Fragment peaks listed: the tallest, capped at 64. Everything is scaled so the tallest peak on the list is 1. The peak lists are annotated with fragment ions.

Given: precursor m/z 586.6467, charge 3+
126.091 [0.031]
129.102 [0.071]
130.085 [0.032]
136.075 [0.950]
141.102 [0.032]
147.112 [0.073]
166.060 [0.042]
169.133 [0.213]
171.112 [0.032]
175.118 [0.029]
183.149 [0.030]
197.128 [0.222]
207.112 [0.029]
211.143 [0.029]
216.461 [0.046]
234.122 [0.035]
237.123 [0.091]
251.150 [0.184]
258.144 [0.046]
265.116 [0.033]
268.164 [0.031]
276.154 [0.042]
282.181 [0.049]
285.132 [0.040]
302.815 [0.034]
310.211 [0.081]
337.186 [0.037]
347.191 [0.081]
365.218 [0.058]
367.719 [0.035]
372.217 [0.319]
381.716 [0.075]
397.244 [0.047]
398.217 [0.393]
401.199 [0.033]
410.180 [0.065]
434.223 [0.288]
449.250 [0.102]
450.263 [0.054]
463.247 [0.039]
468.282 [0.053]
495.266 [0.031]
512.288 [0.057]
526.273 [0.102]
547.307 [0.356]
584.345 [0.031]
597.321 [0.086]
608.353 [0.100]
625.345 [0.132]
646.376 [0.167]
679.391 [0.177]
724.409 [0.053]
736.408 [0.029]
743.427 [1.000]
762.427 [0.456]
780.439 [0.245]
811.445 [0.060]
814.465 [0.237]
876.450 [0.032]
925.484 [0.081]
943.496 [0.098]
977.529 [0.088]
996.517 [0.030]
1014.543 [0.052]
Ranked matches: no reliable match
Measured neutral mass: 1756.918 Da

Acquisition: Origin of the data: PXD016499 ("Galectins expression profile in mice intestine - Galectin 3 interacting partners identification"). Species: Mus musculus. The study asks whether glycolipid- and galectin-driven (GL-Lect) endocytosis operates in mouse intestinal enterocytes. Galectins in jejunum enterocyte lysates were enriched with lactose beads and identified by MS. His-tagged galectin-3 bound to jejunum (versus PBS alone) was pulled down with Ni-NTA to identify its binding partners. Sample details: strain: C57BL/6; material: jejunum enterocytes. Protease for the digest: trypsin. Fragmentation mode: HCD.